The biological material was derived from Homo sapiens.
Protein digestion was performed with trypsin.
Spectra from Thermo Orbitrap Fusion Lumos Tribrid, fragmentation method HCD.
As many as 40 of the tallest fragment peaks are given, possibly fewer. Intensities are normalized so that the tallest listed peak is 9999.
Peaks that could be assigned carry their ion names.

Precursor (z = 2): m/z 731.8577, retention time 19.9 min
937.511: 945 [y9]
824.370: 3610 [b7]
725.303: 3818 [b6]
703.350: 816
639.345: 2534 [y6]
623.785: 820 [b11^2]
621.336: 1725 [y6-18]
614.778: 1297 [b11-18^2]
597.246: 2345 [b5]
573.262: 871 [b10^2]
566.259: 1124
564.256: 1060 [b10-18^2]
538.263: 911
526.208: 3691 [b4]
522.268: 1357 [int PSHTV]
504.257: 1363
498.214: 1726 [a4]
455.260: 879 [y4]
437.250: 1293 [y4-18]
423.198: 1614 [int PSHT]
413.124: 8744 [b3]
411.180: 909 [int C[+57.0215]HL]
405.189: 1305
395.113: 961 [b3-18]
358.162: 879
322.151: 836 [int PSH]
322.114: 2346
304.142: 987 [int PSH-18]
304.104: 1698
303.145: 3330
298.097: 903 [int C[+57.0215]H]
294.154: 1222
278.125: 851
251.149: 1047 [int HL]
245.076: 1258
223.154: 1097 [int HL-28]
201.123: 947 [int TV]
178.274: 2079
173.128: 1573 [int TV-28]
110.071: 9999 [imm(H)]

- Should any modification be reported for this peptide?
  Yes - carbamidomethylation on C2.

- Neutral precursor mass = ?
  Subtract 1.00728 from the m/z and multiply the result by 2: 1461.701 Da.

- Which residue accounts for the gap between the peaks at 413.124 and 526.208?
  The separation is 113.084, consistent with leucine or isoleucine (L/I) at residue mass 113.084.

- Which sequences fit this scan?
  DC[+57.0215]HLAQVPSHTVV (near certain, 99%)

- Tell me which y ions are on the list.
  y4, y6 and y9.